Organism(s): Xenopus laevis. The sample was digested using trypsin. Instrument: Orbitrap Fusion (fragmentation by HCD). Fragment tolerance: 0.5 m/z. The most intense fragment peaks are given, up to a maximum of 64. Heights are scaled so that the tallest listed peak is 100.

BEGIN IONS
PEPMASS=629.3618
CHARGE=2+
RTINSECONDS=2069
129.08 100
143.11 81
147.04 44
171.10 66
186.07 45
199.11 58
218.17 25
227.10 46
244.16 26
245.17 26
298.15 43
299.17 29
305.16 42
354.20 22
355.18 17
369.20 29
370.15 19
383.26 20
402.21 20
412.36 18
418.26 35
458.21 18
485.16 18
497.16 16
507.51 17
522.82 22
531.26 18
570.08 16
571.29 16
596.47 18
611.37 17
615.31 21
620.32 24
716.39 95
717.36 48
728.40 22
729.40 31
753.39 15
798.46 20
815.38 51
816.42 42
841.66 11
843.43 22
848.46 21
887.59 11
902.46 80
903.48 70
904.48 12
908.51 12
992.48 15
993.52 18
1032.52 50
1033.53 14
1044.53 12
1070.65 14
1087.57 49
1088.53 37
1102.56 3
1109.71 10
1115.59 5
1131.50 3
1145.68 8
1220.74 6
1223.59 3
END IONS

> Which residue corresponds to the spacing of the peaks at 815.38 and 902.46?
The gap amounts to 87.08; the matching residue is serine (S) at residue mass 87.03.

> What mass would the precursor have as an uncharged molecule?
1256.709 Da. Working: subtract the proton mass 1.00728 from the m/z, then multiply by 2.

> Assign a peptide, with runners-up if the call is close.
AVGQSVGGALISAK (confidence 0.99)

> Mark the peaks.
y1-H2O	129.08
a2	143.11
y1	147.04
b2	171.10
y2	218.17
y3	305.16
y4	418.26
y5	531.26
a7	571.29
prec-H2O 2+	620.32
y8	716.39
y8 isotope	717.36
y9-NH3	798.46
y9	815.38
y10	902.46
y12-NH3	1070.65
y12	1087.57
y12 isotope	1088.53

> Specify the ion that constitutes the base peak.
m/z 129.08 is due to y1-H2O, that is, the last residue (K), charge 1+ after loss of water.

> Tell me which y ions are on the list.
y1, y2, y3, y4, y5, y8, y9, y10 and y12.

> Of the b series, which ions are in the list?
b2.

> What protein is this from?
Late secretory pathway protein AVL9 homolog (avl9.L, A0A1L8FWU4), residues 603 to 616.